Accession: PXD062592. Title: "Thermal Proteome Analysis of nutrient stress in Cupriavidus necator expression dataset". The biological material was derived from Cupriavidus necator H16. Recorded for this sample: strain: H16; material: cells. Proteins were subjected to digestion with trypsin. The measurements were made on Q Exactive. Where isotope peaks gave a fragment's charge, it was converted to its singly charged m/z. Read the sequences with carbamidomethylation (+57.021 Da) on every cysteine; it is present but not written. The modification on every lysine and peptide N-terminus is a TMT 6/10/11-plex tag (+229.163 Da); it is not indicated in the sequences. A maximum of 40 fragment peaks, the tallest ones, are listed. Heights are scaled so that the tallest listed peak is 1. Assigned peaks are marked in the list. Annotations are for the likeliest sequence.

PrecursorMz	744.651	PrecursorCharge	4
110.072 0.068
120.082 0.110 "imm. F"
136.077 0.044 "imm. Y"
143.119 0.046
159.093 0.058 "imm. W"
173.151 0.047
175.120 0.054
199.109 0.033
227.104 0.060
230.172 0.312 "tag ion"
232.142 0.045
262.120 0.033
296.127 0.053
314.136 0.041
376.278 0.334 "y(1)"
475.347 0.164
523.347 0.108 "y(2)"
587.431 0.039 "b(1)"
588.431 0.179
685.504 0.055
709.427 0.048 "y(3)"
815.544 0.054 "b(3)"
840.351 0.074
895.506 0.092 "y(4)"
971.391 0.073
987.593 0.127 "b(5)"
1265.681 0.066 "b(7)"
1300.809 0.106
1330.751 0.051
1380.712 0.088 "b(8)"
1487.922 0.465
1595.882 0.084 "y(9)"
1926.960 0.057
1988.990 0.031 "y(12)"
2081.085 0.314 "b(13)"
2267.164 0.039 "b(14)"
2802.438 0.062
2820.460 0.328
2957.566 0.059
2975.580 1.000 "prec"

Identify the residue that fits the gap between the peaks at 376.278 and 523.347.
Gap of 147.069 observed, consistent with residue mass 147.068 for phenylalanine (F).

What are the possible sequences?
KVEGDYDDGKNGDWWFK
Est. probability: 99%
Competing matches: none in contention

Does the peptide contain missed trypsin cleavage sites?
Missed after K1 and K10; count 2.